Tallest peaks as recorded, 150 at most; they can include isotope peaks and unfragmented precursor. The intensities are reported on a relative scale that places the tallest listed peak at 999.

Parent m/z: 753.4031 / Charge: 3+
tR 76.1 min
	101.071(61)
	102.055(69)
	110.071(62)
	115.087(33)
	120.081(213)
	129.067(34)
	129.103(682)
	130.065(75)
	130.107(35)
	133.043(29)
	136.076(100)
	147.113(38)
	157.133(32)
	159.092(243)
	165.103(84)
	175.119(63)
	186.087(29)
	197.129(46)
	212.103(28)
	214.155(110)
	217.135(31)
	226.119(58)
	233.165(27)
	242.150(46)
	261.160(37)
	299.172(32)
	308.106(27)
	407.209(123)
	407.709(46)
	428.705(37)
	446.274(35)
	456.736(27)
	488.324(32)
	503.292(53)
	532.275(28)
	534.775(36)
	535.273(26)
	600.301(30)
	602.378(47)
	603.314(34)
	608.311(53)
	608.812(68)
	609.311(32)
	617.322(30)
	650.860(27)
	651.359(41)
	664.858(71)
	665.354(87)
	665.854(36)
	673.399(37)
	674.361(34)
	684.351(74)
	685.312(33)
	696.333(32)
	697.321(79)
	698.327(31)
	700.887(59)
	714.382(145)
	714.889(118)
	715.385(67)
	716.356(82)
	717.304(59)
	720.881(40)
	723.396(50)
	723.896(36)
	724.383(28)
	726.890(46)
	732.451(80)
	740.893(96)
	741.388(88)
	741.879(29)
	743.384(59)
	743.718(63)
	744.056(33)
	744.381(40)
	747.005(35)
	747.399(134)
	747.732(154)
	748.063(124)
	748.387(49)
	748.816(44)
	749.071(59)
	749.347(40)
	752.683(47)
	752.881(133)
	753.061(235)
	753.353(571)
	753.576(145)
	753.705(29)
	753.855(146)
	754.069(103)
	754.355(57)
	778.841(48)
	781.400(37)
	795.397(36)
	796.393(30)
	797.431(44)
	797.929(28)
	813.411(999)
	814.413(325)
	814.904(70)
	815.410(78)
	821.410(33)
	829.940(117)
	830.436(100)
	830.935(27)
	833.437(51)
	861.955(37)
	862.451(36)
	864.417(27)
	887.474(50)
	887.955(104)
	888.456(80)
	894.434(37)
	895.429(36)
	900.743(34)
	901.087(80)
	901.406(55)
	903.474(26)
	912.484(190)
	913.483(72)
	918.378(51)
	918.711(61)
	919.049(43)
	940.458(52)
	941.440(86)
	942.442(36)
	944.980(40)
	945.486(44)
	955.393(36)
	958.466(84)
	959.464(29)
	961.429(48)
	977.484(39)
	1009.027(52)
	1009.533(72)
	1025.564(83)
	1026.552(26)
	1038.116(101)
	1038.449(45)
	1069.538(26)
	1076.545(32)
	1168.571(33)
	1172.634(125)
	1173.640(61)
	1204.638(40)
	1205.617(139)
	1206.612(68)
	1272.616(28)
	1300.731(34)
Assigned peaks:
| m/z | ion |
|---|---|
| 147.113 | y1 |
| 716.356 | y6 |
| 813.411 | y7 |
| 407.209 | y7^2+ |
| 912.484 | y8 |
| 1025.564 | y9 |
| 1172.634 | y10 |
| 1300.731 | y11 |
| 944.980 | y16^2+ |
| 1009.027 | y17^2+ |
| 242.150 | b2 |
| 600.301 | b5 |
| 958.466 | b8 |
| 617.322 | b10^2+ |
| 723.396 | b12^2+ |
| 129.103 | y1-H2O |
| 795.397 | y7-H2O |
| 696.333 | b6-H2O |
| 697.321 | b6-NH3 |
| 940.458 | b8-H2O |
| 941.440 | b8-NH3 |
| 1069.538 | b9-NH3 |
| 534.775 | b9-H2O^2+ |
| 608.311 | b10-H2O^2+ |
| 664.858 | b11-H2O^2+ |
| 665.354 | b11-NH3^2+ |
| 101.071 | a1 |
| 214.155 | a2 |
| 747.399 | p-H2O^3+ |
| 197.129 | int(VP) |
| 212.103 | int(NP) |
| 226.119 | int(PQ) |
| 233.165 | int(FL-CO) |
| 261.160 | int(FL) |
| 488.324 | int(KFLV) |
| 732.451 | int(PFKFLV) |
| 102.055 | imm E |
| 120.081 | imm F |
| 130.107 | y1-H2O isotope |
| 407.709 | y7^2+ isotope |
| 535.273 | b9-H2O^2+ isotope |
| 608.812 | b10-H2O^2+ isotope |
| 609.311 | b10-H2O^2+ 2nd isotope |
| 665.854 | b11-NH3^2+ isotope |
| 698.327 | b6-NH3 isotope |
| 723.896 | b12^2+ isotope |
| 747.732 | p-H2O^3+ isotope |
| 748.063 | p-H2O^3+ 2nd isotope |
| 796.393 | y7-H2O isotope |
| 814.413 | y7 isotope |
| 815.410 | y7 2nd isotope |
| 913.483 | y8 isotope |
| 942.442 | b8-NH3 isotope |
| 945.486 | y16^2+ isotope |
| 959.464 | b8 isotope |
| 1009.533 | y17^2+ isotope |
| 1173.640 | y10 isotope |
Proposed peptide: QIKN[Deamidated]N[Deamidated]NPFKFLVPPQESQK
Match confidence: 0.95
Theoretical neutral mass: 2257.1743 Da
Precursor error: +5.8 ppm
Intensity explained: 48%
Neutral mass: 2257.187 Da

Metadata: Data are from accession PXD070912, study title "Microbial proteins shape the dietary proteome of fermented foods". Conditions of this sample: material: tempeh; extract: SDS lysate, S-Trap tryptic peptides. Digestion protease: trypsin. How were the spectra acquired? On Orbitrap Exploris 480, using HCD.